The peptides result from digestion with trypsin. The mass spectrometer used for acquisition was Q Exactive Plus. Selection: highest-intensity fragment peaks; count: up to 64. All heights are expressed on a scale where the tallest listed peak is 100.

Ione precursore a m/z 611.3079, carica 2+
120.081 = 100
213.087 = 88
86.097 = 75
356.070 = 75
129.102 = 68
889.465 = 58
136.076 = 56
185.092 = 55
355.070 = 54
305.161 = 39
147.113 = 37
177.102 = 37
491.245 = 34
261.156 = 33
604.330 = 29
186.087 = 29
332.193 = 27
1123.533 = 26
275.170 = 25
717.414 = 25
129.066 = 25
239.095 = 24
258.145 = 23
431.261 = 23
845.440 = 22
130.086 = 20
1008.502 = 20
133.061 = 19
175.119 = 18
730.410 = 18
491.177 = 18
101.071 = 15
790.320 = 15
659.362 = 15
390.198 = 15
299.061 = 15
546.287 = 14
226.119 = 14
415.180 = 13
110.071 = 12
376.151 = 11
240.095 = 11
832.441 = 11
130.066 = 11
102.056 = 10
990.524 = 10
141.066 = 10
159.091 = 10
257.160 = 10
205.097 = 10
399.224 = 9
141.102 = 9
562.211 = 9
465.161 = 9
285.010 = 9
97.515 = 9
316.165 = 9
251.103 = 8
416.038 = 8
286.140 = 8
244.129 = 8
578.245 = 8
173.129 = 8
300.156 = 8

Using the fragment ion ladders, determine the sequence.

The uncharged mass of the precursor at m/z 611.3079 (2+) is 1220.601 Da.

y series from the C-terminal end, starting value H2O + H+ (19.018):
y1 147.113: +128.095 = K
y2 275.170: +128.057 = Q
y3 390.198: +115.028 = D
y4 491.245: +101.047 = T
y5 604.330: +113.085 = L/I
y6 717.414: +113.084 = L/I
y7 832.441: +115.027 = D
y8 889.465: +57.024 = G
Subtracting the last y ion from MH+: 332.14 = residues not identified by this step

b series read N-terminus first; origin at a proton (1.007):
b? 129.066: +128.059 = a gap consistent with Q, or A + G
b? 186.087: +57.021 = G

Across the two ladders, b 186.087 to the complement of y 889.465: 147.06 = F

Combined: (128.059 Da)GFGDLLTDQK. These steps give only the mass of each gap. L = Leu or Ile.

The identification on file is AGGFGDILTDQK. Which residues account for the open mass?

128.059 Da is AG, whose residues add up to 128.059.
Total: 1220.604 Da calculated, 1220.601 Da from the precursor.

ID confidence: 99%
Matched peaks: 86.097 is immonium L/I, 101.071 is a(2), 120.081 is immonium F, 129.066 is b(2), 129.102 is y(1)-H2O, 130.086 is y(1)-NH3, 147.113 is y(1), 186.087 is b(3), 257.160 is y(2)-H2O, 258.145 is y(2)-NH3, 275.170 is y(2), 286.140 is int GDI, 390.198 is y(3), 399.224 is int GDIL, 491.245 is y(4), 604.330 is y(5), 717.414 is y(6), 832.441 is y(7), 889.465 is y(8)